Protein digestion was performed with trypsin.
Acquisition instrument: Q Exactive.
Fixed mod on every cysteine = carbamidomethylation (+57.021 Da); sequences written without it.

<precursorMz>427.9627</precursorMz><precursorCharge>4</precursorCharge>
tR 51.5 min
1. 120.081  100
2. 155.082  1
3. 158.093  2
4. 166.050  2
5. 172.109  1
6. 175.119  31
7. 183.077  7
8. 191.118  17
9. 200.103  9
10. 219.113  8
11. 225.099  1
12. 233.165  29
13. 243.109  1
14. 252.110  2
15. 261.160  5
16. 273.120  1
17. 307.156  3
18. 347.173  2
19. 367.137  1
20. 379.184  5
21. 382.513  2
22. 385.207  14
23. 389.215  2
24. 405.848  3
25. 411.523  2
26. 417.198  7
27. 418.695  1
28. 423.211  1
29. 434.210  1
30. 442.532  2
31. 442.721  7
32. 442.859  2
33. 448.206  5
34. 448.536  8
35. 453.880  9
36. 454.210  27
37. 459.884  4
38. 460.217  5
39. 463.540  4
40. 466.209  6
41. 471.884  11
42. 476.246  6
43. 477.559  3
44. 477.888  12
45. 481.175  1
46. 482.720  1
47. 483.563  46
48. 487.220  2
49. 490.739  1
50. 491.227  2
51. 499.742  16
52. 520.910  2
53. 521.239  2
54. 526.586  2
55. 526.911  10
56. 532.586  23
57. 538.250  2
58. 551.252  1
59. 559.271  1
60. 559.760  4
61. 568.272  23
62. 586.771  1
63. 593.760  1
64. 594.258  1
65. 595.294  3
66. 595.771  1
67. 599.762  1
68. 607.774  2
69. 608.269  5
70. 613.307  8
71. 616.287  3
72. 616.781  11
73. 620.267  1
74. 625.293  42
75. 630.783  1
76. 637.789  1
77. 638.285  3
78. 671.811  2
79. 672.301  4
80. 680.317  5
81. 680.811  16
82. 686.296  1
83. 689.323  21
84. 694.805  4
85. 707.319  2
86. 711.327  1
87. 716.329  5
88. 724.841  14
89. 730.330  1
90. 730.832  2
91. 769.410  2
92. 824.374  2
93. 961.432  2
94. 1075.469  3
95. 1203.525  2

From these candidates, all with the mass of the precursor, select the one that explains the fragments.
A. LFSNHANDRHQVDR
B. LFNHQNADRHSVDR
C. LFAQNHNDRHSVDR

Best fit: C

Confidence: 0.99
Identified fragments: imm. F at 120.081, y1-17 at 158.093, internal AQ-28 at 172.109, y1 at 175.119, internal FA-28 at 191.118, internal AQ at 200.103, internal FA at 219.113, internal HS at 225.099, a2 at 233.165, internal QN at 243.109, internal NH at 252.110, b2 at 261.160, y2-17 at 273.120, y5^2 at 307.156, b6-18^2 at 347.173, internal HND at 367.137, y9^3 at 379.184, y6^2 at 385.207, y3 at 389.215, y10^3 at 417.198, y7-17^2 at 434.210, y7^2 at 442.721, y11^3 at 459.884, y11^3 isotope at 460.217, y4 at 476.246, y12^3 at 483.563, y8-18^2 at 490.739, y8-17^2 at 491.227, y8^2 at 499.742, y13^3 at 532.586, y9-18^2 at 559.271, y9-17^2 at 559.760, y9^2 at 568.272, y5-18 at 595.294, y5 at 613.307, y10-18^2 at 616.287, y10-17^2 at 616.781, y10^2 at 625.293, y11-18^2 at 680.317, y11-17^2 at 680.811, y11^2 at 689.323, y12-17^2 at 716.329, y12^2 at 724.841, y6 at 769.410